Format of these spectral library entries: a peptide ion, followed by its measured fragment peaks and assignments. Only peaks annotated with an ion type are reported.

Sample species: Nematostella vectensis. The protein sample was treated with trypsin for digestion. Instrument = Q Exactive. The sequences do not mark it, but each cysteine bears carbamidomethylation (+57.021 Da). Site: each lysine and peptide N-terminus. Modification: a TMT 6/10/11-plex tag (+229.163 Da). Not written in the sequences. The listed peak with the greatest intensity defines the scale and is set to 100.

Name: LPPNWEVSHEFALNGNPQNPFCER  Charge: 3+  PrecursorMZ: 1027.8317
102.055; 6 (immonium E)
110.071; 80 (immonium H)
120.080; 13 (immonium F)
133.042; 8 (immonium C(cam))
158.092; 3 (y1-NH3)
159.091; 19 (immonium W)
175.118; 22 (y1)
197.102; 7 (int(SH-CO))
225.098; 9 (int(SH))
230.169; 100 (intact tag)
267.107; 7 (int(HE))
304.161; 5 (y2)
309.154; 5 (int(PPN))
315.258; 33 (a1)
340.160; 6 (int(NPQ))
343.253; 70 (b1)
440.305; 4 (b2)
453.208; 4 (int(EVSH))
464.191; 8 (y3)
611.258; 3 (y4)
624.276; 14 (int(PPNWE))
651.400; 22 (b4)
691.285; 7 (y5-NH3)
708.310; 35 (y5)
723.340; 5 (int(PPNWEV))
822.349; 14 (y6)
837.475; 8 (b5)
950.404; 4 (y7)
966.519; 31 (b6)
1018.004; 4 (b16++)
1030.428; 5 (y8-NH3)
1047.463; 49 (y8)
1065.586; 16 (b7)
1134.607; 13 (b8-H2O)
1152.621; 24 (b8)
1161.503; 7 (y9)
1218.529; 19 (y10)
1261.682; 7 (a9)
1271.666; 16 (b9-H2O)
1289.677; 13 (b9)
1332.568; 21 (y11)
1370.108; 3 (y23++)
1418.720; 56 (b10)
1445.647; 16 (y12)
1516.692; 10 (y13)
1537.795; 10 (a11)
1565.790; 24 (b11)
1636.828; 20 (b12)
1663.760; 13 (y14)
Confidence: firm, 99%

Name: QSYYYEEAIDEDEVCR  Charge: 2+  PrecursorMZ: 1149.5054
102.055; 6 (immonium E)
112.087; 10 (immonium R-NH3)
133.043; 9 (immonium C(cam))
136.075; 15 (immonium Y)
158.092; 9 (y1-NH3)
175.118; 52 (y1)
229.118; 3 (int(ID))
230.169; 100 (intact tag)
245.076; 11 (int(DE))
293.112; 5 (int(YE))
318.122; 37 (y2-NH3)
330.129; 2 (int(EEA))
330.232; 45 (a1)
335.148; 12 (y2)
358.227; 78 (b1)
360.103; 5 (int(DED))
374.118; 3 (int(EDE))
414.165; 3 (int(SYY))
417.190; 7 (y3-NH3)
417.264; 13 (a2)
427.249; 6 (b2-H2O)
434.216; 28 (y3)
445.259; 53 (b2)
473.188; 2 (int(IDED))
489.144; 5 (int(DEDE))
493.191; 2 (int(YEEA))
545.249; 5 (y4-H2O)
546.229; 4 (y4-NH3)
563.258; 80 (y4)
580.327; 26 (a3)
590.311; 9 (b3-H2O)
608.322; 46 (b3)
661.258; 3 (y5-NH3)
678.285; 20 (y5)
743.389; 17 (a4)
771.384; 45 (b4)
789.315; 6 (y6-H2O)
807.326; 61 (y6)
905.331; 3 (y7-NH3)
906.451; 6 (a5)
922.352; 11 (y7)
934.447; 25 (b5)
1063.489; 25 (b6)
1106.473; 19 (y9)
1164.537; 4 (a7)
1192.532; 25 (b7)
1217.506; 2 (y10-H2O)
1235.513; 13 (y10)
1263.569; 20 (b8)
1346.541; 2 (y11-H2O)
1364.558; 10 (y11)
1376.651; 5 (b9)
1491.678; 10 (b10)
1527.618; 13 (y12)
1690.686; 7 (y13)
1718.726; 2 (b12-NH3)
1735.749; 5 (b12)
1853.733; 2 (y14)
1940.770; 5 (y15)
Confidence: firm, 99%

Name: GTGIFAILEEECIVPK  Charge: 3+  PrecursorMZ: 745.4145
102.054; 4 (immonium E)
120.079; 6 (immonium F)
133.041; 7 (immonium C(cam))
199.178; 1 (int(IL-CO))
215.136; 3 (int(LE-CO))
227.172; 2 (int(IL))
230.167; 11 (intact tag)
231.094; 1 (int(EE-CO))
241.079; 9 (int(EE-H2O))
243.131; 11 (int(LE))
246.124; 6 (int(CI-CO))
259.089; 9 (int(EE))
272.066; 1 (int(EC-H2O))
274.118; 4 (int(CI))
290.077; 3 (int(EC))
356.213; 2 (int(ILE))
370.120; 2 (int(EEE-H2O))
372.172; 4 (int(LEE))
376.271; 17 (y1)
388.130; 2 (int(EEE))
401.107; 2 (int(EEC-H2O))
403.159; 1 (int(ECI))
419.118; 2 (int(EEC))
473.322; 100 (y2)
501.212; 1 (int(LEEE))
530.343; 3 (a4)
558.337; 10 (b4)
572.389; 18 (y3)
677.409; 1 (a5)
685.471; 4 (y4)
705.404; 19 (b5)
748.445; 2 (a6)
776.440; 53 (b6)
845.499; 3 (y5)
861.528; 3 (a7)
889.523; 42 (b7)
974.533; 1 (y15++)
1002.605; 9 (b8)
1131.647; 7 (b9)
1260.688; 2 (b10)
1389.729; 2 (b11)
Confidence: firm, 99%

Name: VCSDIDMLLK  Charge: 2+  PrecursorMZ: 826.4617
104.053; 8 (immonium M)
133.042; 2 (immonium C(cam))
199.180; 3 (int(LL-CO))
227.174; 2 (int(LL))
229.118; 2 (int(DI))
230.169; 100 (intact tag)
301.242; 27 (a1)
329.237; 31 (b1)
360.157; 2 (int(IDM))
363.096; 3 (int(CSD))
376.274; 61 (y1)
461.273; 5 (a2)
489.267; 12 (b2)
489.358; 25 (y2)
548.303; 2 (a3)
576.299; 4 (b3)
602.441; 12 (y3)
691.326; 47 (b4)
733.481; 39 (y4)
776.416; 2 (a5)
804.405; 10 (b5)
848.508; 12 (y5)
919.435; 57 (b6)
961.591; 17 (y6)
1022.482; 3 (a7)
1050.476; 27 (b7)
1076.617; 6 (y7)
1135.568; 5 (a8)
1163.555; 23 (b8)
1163.656; 4 (y8)
1248.642; 2 (a9)
1276.644; 16 (b9)
1305.665; 2 (y9-H2O)
1323.681; 20 (y9)
Confidence: firm, 99%

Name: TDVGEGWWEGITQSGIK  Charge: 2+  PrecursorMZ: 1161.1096
159.091; 9 (immonium W)
230.113; 3 (int(TQ))
230.169; 82 (intact tag)
303.221; 9 (a1)
316.128; 2 (int(WE))
331.216; 17 (b1)
359.247; 2 (y1-NH3)
373.147; 2 (int(EGW))
376.274; 77 (y1)
428.233; 2 (b2-H2O)
446.243; 100 (b2)
489.358; 15 (y2)
517.316; 7 (a3)
545.311; 29 (b3)
546.379; 32 (y3)
602.332; 18 (b4)
615.401; 2 (y4-H2O)
633.410; 41 (y4)
703.380; 14 (a5)
731.374; 43 (b5)
743.456; 3 (y5-H2O)
761.469; 17 (y5)
788.395; 34 (b6)
844.505; 3 (y6-H2O)
862.516; 45 (y6)
946.479; 27 (a7)
956.461; 3 (b7-H2O)
974.474; 40 (b7)
975.599; 8 (y7)
1014.610; 2 (y8-H2O)
1032.621; 44 (y8)
1142.532; 2 (b8-H2O)
1143.663; 5 (y9-H2O)
1144.635; 1 (y9-NH3)
1261.604; 3 (a9)
1271.584; 1 (b9-H2O)
1289.595; 25 (b9)
1329.734; 2 (y10-H2O)
1346.615; 21 (b10)
1347.743; 23 (y10)
1431.707; 8 (a11)
1459.700; 17 (b11)
1533.823; 7 (y11)
1542.736; 4 (b12-H2O)
1560.748; 5 (b12)
1590.840; 15 (y12)
1670.798; 2 (b13-H2O)
1688.804; 5 (b13)
1719.877; 3 (y13)
1775.844; 3 (b14)
1776.905; 12 (y14)
1832.862; 4 (b15)
1875.971; 7 (y15)
1917.942; 2 (a16)
1945.943; 4 (b16)
1990.997; 3 (y16)
Confidence: firm, 99%

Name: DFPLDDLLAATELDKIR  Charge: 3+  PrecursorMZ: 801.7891
102.055; 2 (immonium E)
112.087; 4 (immonium R-NH3)
120.081; 10 (immonium F)
158.092; 3 (y1-NH3)
175.118; 37 (y1)
183.149; 6 (int(PL-CO))
185.128; 3 (int(LA))
199.180; 2 (int(LL-CO))
201.123; 2 (int(LD-CO))
211.143; 3 (int(PL))
227.175; 2 (int(LL))
229.118; 3 (int(LD))
230.169; 36 (intact tag)
231.060; 4 (int(DD))
288.202; 5 (y2)
326.169; 12 (int(PLD))
344.145; 3 (int(LDD))
345.196; 60 (b1)
441.197; 18 (int(PLDD))
464.269; 20 (a2)
471.349; 2 (int(KI))
492.264; 55 (b2)
554.280; 5 (int(PLDDL))
589.316; 22 (b3)
628.432; 5 (y3-NH3)
645.458; 81 (y3)
674.406; 3 (a4)
702.399; 18 (b4)
743.458; 3 (y4-NH3)
760.484; 12 (y4)
795.783; 6 (precursor-H2O+++)
817.425; 33 (b5)
856.543; 4 (y5-NH3)
873.569; 25 (y5)
932.453; 100 (b6)
985.588; 3 (y6-NH3)
1002.611; 14 (y6)
1045.536; 51 (b7)
1086.632; 4 (y7-NH3)
1103.659; 30 (y7)
1156.688; 2 (y8-H2O)
1157.671; 3 (y8-NH3)
1158.617; 15 (b8)
1174.696; 37 (y8)
1227.717; 2 (y9-H2O)
1228.710; 5 (y9-NH3)
1229.656; 7 (b9)
1245.732; 46 (y9)
1300.694; 3 (b10)
1341.786; 2 (y10-NH3)
1358.815; 18 (y10)
1471.899; 21 (y11)
1586.924; 16 (y12)
1701.954; 6 (y13)
1758.883; 4 (b14)
1815.035; 4 (y14)
1912.089; 19 (y15)
2059.155; 8 (y16)
2116.141; 2 (b15)
Confidence: firm, 99%